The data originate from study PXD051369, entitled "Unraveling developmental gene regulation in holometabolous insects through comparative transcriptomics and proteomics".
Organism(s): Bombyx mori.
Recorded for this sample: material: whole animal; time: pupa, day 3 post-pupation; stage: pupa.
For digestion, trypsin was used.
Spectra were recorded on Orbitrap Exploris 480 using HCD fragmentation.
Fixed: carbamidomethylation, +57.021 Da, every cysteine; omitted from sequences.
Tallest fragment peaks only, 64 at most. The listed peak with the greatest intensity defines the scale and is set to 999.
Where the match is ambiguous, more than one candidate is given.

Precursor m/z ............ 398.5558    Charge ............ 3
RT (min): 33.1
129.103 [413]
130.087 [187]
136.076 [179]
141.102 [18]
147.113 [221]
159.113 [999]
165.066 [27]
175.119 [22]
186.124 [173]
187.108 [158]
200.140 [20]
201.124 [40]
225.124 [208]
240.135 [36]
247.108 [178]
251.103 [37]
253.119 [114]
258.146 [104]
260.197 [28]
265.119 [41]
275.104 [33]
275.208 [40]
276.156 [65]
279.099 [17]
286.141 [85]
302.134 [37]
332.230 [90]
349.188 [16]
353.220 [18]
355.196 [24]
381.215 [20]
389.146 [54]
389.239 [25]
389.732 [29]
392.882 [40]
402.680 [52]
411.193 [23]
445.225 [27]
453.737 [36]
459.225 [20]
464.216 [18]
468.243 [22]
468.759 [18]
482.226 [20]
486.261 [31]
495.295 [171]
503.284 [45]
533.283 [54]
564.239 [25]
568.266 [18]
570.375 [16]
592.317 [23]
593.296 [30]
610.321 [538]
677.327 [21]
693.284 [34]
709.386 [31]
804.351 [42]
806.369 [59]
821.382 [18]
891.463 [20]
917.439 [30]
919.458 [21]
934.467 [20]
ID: KEYRDELIK
Certainty: almost certain, 98%
Other contenders: none close
Modifications: none
Chemical formula: C53H88N14O17
Monoisotopic mass: 1192.6452 Da
Mass error: +0.3 ppm
Cleavages seen: 5 of 8
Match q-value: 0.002
Residues whose order the peaks leave open: Y3-E6
Peak labels: 147.11 (y1); 260.20 (y2); 468.76 (y7++); 533.28 (y8++); 258.15 (b2); 821.38 (b6); 411.19 (b6++); 934.47 (b7); 129.10 (y1-H2O); 130.09 (y1-NH3); 240.14 (b2-H2O); 804.35 (b6-NH3); 402.68 (b6-NH3++); 917.44 (b7-NH3); 459.23 (b7-NH3++); 392.88 (parent-NH3+++); 564.24 (EYRD internal); 136.08 (immonium Y)